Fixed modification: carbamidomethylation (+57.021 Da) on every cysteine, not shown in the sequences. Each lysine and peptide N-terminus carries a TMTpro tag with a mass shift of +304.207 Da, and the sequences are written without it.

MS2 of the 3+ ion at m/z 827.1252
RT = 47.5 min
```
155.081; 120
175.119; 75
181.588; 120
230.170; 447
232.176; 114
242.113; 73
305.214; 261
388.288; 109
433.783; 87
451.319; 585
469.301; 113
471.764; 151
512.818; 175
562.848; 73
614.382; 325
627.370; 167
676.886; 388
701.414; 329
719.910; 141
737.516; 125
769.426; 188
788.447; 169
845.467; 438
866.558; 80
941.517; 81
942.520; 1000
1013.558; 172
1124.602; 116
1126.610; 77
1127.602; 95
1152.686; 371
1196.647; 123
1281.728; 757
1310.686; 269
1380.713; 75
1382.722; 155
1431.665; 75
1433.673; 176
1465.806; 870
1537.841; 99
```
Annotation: 451.319 -> y_1; 614.382 -> y_2; 701.414 -> y_3; 788.447 -> y_4; 845.467 -> y_5; 942.520 -> y_6; 471.764 -> y_6 2+; 1013.558 -> y_7; 1127.602 -> y_8; 737.516 -> b_1; 866.558 -> b_2; 433.783 -> b_2 2+; 469.301 -> b_3 2+; 512.818 -> b_4 2+; 1152.686 -> b_5; 1281.728 -> b_6; 676.886 -> b_7 2+; 1537.841 -> b_9; 769.426 -> b_9 2+; 155.081 -> int. PG; 242.113 -> int. PGS; 305.214 -> cleaved tag
Peptide matches:
* KEASQEANAPGSSYK: 0.99
Molecular formula: C89[13C]21H178N22[15N]6O35
From protein: Probable RNA-binding protein 19 (Rbm19, Q8R3C6)
Residues: 480-494
Organism: Mus musculus
Neutral mass: 2478.354 Da

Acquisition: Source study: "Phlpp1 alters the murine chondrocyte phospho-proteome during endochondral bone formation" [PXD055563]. Taxonomy: Mus musculus. Recorded for this sample: material: chondrocytes; extract: total protein (unenriched); fraction: 06. The proteins underwent trypsin digestion. MS used: Orbitrap Fusion Lumos.